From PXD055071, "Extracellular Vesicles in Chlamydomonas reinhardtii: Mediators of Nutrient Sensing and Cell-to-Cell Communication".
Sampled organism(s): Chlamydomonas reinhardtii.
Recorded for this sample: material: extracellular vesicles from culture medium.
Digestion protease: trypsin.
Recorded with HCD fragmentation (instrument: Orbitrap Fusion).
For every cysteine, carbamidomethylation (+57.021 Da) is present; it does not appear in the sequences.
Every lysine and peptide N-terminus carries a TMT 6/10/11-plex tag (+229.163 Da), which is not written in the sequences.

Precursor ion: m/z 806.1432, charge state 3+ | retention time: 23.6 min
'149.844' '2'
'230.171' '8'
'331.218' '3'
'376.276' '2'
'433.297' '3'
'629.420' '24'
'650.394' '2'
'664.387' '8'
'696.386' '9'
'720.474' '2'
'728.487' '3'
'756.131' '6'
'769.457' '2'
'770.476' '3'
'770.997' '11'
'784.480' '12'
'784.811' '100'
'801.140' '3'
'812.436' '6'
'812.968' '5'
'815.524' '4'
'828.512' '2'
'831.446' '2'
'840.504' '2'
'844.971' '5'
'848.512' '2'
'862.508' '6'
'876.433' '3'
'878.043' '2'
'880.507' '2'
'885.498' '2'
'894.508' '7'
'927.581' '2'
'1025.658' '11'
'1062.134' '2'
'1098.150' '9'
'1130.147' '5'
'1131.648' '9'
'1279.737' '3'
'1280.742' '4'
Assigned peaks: 376.28: y1 | 433.30: y2 | 629.42: y4 | 728.49: y5 | 815.52: y6 | 1025.66: y8 | 720.47: y10^2 | 771.00: y11^2 | 828.51: y12^2 | 878.04: y13^2 | 927.58: y14^2 | 876.43: b6 | 696.39: b9^2 | 844.97: b12^2 | 894.51: b13^2 | 812.44: b6-CH4SO | 885.50: b13-H2O^2 | 784.81: precursor-CH4SO^3 | 230.17: cleaved tag
Interpretation: GM[Oxidation]EVVDTGKPLSVPVGK, 0.99
PTMs: oxidation on M2
Chemical formula: C99[13C]12H189N22[15N]3O31S
Calculated mass: 2415.4016 Da
Precursor mass error: +2.6 ppm
Cleavages seen: 11 of 16
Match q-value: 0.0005
Precursor neutral mass: 2415.408 Da